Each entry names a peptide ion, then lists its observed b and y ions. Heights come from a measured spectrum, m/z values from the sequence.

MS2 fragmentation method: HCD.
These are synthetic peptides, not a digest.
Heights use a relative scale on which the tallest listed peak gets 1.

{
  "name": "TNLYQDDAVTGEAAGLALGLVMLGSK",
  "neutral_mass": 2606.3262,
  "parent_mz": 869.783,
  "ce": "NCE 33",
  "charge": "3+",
  "moz": [804.465, 216.098, 917.549, 988.586, 535.291, 291.166, 404.250, 329.182, 1158.692, 1020.463, 634.359, 921.395, 747.443, 1229.729, 492.245, 234.145, 1101.670, 620.304, 1121.511, 1307.575, 1506.671, 850.358, 147.113, 1178.532, 735.331, 1378.612, 1300.766, 1486.830, 1587.877, 1449.649],
  "rel": [1.00, 0.55, 0.55, 0.54, 0.45, 0.40, 0.39, 0.38, 0.38, 0.37, 0.28, 0.19, 0.19, 0.12, 0.11, 0.11, 0.11, 0.10, 0.09, 0.08, 0.08, 0.07, 0.07, 0.07, 0.05, 0.05, 0.05, 0.03, 0.02, 0.02],
  "annotation": ["y8", "b2", "y9", "y10", "y5", "y3", "y4", "b3", "y12", "b9", "y6", "b8", "y7", "y13", "b4", "y2", "y11", "b5", "b10", "b12", "b15", "b7", "y1", "b11", "b6", "b13", "y14", "y16", "y17", "b14"]
}

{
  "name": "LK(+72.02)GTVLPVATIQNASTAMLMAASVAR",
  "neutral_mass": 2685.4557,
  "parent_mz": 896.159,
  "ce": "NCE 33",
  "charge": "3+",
  "moz": [1208.613, 705.371, 949.496, 1020.533, 175.119, 684.429, 314.207, 818.455, 1393.693, 739.932, 503.294, 432.257, 574.331, 1521.751, 1121.581, 391.245, 571.345, 440.779, 1279.650, 371.229, 345.224, 246.156, 472.277],
  "rel": [1.00, 0.91, 0.81, 0.73, 0.72, 0.62, 0.61, 0.59, 0.52, 0.51, 0.48, 0.46, 0.46, 0.36, 0.36, 0.36, 0.32, 0.22, 0.22, 0.21, 0.19, 0.19, 0.16],
  "annotation": ["y12", "y7", "y9", "y10", "y1", "b6", "b2", "y8", "y14", "b14(2+)", "y5", "y4", "y6", "y15", "y11", "b7(2+)", "b5", "b8(2+)", "y13", "b3", "y3", "y2", "b4"]
}

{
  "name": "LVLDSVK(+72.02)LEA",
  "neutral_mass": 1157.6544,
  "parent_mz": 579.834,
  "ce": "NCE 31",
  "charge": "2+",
  "moz": [213.160, 827.487, 219.098, 627.371, 441.271, 326.244, 414.247, 332.182, 940.571, 528.303, 535.311, 532.298, 1069.614, 523.292],
  "rel": [1.00, 0.33, 0.31, 0.28, 0.21, 0.14, 0.13, 0.11, 0.09, 0.08, 0.06, 0.06, 0.01, 0.01],
  "annotation": ["b2", "b7", "y2", "b6", "b4", "b3", "b7(2+)", "y3", "b8", "b5", "b9(2+)", "y4", "b9", "y9(2+)"]
}